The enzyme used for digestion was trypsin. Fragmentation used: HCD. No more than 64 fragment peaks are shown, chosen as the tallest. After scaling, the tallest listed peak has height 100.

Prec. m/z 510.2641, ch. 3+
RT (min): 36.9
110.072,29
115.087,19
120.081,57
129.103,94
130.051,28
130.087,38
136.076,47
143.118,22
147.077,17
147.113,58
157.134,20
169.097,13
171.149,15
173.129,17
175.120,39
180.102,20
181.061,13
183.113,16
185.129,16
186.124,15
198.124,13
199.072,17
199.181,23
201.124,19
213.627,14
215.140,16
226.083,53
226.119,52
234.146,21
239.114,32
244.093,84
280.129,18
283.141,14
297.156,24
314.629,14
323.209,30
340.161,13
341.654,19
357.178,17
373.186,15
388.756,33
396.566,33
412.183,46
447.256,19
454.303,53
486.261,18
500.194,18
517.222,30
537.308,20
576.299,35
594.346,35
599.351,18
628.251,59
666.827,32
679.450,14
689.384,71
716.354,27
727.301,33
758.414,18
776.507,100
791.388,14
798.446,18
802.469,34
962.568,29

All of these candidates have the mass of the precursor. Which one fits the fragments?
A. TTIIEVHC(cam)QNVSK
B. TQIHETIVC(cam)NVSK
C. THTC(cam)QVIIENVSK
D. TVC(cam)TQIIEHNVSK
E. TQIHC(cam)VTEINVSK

THTC(cam)QVIIENVSK, choice C. How many b and y ions match? 3 for A, 3 for B, 11 for C, 5 for D and 4 for E.

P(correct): 99%
Fragment annotation: 110.072 (immonium H), 129.103 (y1-H2O), 130.087 (y1-NH3), 147.113 (y1), 234.146 (y2), 239.114 (b2), 314.629 (b5++), 340.161 (b3), 357.178 (int(IEN)), 447.256 (y4), 500.194 (b4), 576.299 (y5), 628.251 (b5), 689.384 (y6), 802.469 (y7)
Looks chimeric with: ENVPQGEPPKPPLK, charge 3, m/z 510.62; its peaks: 244.093 (b2), 454.303 (y4), 679.450 (y6), 776.507 (y7), 962.568 (y9)